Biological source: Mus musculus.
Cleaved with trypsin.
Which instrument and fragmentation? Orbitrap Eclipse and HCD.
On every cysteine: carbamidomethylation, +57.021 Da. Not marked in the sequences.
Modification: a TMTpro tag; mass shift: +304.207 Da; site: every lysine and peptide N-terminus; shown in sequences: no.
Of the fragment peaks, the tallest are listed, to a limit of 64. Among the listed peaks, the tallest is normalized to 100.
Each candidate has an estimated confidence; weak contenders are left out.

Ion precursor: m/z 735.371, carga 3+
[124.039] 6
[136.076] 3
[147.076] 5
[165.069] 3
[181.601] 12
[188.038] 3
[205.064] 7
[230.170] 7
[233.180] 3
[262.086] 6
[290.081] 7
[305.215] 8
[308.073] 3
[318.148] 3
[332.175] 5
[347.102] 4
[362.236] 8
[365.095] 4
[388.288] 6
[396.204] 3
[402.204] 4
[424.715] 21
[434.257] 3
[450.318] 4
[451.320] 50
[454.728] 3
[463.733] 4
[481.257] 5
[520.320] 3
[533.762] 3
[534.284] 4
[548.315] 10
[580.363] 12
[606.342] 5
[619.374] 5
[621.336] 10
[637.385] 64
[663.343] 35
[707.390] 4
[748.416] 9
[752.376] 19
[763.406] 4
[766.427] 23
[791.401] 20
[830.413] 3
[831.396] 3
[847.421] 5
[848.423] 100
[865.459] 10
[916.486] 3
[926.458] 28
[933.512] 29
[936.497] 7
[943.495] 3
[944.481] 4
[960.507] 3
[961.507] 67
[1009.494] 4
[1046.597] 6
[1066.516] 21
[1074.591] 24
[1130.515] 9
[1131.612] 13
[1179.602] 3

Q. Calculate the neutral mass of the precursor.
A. Applying (m/z − 1.00728) × 3 yields 2203.091 Da.

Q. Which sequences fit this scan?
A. GWDQGLLGM[+15.9949]CEGEK
Estimated probability: 99%
Not ruled out: -

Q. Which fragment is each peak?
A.
205.06  internal-GM[+15.9949]
262.09  internal-CE-CO
290.08  internal-CE
305.22  cleaved tag
308.07  internal-M[+15.9949]C
318.15  internal-LGM[+15.9949]
347.10  internal-CEG
362.24  b1
365.10  internal-GM[+15.9949]C
451.32  y1
454.73  y5-H2O++
463.73  y5++
520.32  a2
548.32  b2
580.36  y2
619.37  y3-H2O
637.39  y3
663.34  b3
748.42  y4-H2O
763.41  a4
766.43  y4
791.40  b4
830.41  b5-H2O
831.40  b5-NH3
848.42  b5
926.46  y5
933.51  a6
943.50  b6-H2O
944.48  b6-NH3
961.51  b6
1009.49  y6-CH4SO
1046.60  a7
1066.52  y7-CH4SO
1074.59  b7
1130.52  y7
1131.61  b8
1179.60  y8-CH4SO

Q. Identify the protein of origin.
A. Peptidyl-prolyl cis-trans isomerase FKBP2 (Fkbp2, P45878), residues 86 to 99.

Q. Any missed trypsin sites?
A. No, none.

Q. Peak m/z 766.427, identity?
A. m/z 766.427 is assigned as y4, that is, the last 4 residues (EGEK), charge 1+.

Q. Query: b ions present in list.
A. b1, b2, b3, b4, b5, b6, b7 and b8.